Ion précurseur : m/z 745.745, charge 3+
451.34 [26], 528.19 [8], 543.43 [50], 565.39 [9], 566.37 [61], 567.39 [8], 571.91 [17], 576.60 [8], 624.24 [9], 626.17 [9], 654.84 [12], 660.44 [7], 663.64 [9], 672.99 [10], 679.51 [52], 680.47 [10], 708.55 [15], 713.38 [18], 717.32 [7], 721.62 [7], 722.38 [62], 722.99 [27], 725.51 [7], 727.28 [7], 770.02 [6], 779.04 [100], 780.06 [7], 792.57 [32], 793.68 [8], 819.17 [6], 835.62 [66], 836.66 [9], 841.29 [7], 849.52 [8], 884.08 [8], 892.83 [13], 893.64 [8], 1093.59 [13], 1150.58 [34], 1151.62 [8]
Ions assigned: 451.34 = y1, 566.37 = y2, 679.51 = y3, 792.57 = y4, 543.43 = y7++, 571.91 = y8++, 841.29 = y12++, 849.52 = b4, 1093.59 = b6, 1150.58 = b7, 624.24 = b8++, 672.99 = b9++, 722.38 = b10++, 779.04 = b11++, 835.62 = b12++, 892.83 = b13++, 713.38 = b10-H2O++, 770.02 = b11-H2O++, 884.08 = b13-H2O++, 567.39 = y2 M+1, 680.47 = y3 M+1, 793.68 = y4 M+1, 1151.62 = b7 M+1
Top candidate: [TMTpro]-SYFFDEGPPVLLDK[TMTpro] (0.99)
PTMs: a TMTpro tag on the N-terminus and a TMTpro tag on K14; Molecular formula: C94[13C]14H161N17[15N]4O29; Calculated mass: 2234.2120 Da; Share of listed intensity explained: 79%; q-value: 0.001; Protein match: Retinol-binding protein 3 (RBP3, P10745); Residues: 1097-1110; Organism: Homo sapiens; Order not shown by the fragments: S1-Y2, D5-E6

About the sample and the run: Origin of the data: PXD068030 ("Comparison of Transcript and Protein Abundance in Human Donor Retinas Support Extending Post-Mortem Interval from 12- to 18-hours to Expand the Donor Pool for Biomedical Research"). The biological source of the sample is Homo sapiens. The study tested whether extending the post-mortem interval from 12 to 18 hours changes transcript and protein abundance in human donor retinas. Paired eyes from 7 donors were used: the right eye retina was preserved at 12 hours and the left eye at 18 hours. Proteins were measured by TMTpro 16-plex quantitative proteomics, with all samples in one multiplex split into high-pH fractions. Conditions of this sample: material: retina (macular punch inferior to fovea); mixed in multiplex: post-mortem interval 12 h and 18 h, 7 donors; fraction: high pH fraction 30% acetonitrile. The digestion used trypsin. The peptide ions were fragmented by CID; the mass spectrometer was Orbitrap Eclipse. Fragments were measured at unit resolution, so match them within 0.5 m/z.